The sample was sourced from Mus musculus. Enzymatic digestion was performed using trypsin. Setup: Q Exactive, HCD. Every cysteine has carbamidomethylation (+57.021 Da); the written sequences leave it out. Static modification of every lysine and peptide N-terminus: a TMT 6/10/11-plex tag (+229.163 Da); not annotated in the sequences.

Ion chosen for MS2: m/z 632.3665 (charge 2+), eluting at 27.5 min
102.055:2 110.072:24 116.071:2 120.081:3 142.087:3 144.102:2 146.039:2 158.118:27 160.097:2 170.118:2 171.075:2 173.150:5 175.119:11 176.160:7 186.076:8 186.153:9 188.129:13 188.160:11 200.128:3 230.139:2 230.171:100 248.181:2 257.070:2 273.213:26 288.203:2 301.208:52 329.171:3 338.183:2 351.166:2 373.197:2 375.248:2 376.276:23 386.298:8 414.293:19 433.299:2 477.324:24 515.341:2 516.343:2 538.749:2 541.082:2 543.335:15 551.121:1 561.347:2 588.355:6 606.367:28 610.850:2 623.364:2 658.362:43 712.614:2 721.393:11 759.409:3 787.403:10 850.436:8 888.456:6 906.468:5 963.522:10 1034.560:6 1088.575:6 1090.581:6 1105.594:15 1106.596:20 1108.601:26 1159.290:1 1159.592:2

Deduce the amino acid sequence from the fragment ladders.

In neutral form, the 2+ precursor at m/z 632.3665 has a mass of 1262.718 Da.

Take water plus a proton (19.018) as the start and read the y series from the C-terminus:
y1 376.276: +357.258 = K(+229.16)
y2 477.324: +101.048 = T
y3 606.367: +129.043 = E
y4 721.393: +115.026 = D
y5 850.436: +129.043 = E
y6 963.522: +113.086 = L/I
MH+ exceeds the last y ion by 300.20, corresponding to A with the terminal +229.16

The b series goes from the N-terminus, and its starting value is a proton (1.007):
b1 301.208: +300.201 = A with the terminal +229.16
b2 414.293: +113.085 = L/I
b3 543.335: +129.042 = E
b4 658.362: +115.027 = D
b5 787.403: +129.041 = E
b6 888.456: +101.053 = T
Mass difference, last b ion to MH+ minus H2O: 357.26 = K(+229.16)

This spectrum was matched to ALEDETK, which has a computed mass of 1262.712 Da. These steps cannot tell L from I.

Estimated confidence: very high
Peak assignments: 102.055: E immonium; 230.171: cleaved tag; 273.213: a1; 301.208: b1; 376.276: y1; 386.298: a2; 414.293: b2; 477.324: y2; 515.341: a3; 543.335: b3; 588.355: y3-H2O; 606.367: y3; 623.364: p-H2O^2; 658.362: b4; 721.393: y4; 759.409: a5; 787.403: b5; 850.436: y5; 888.456: b6; 963.522: y6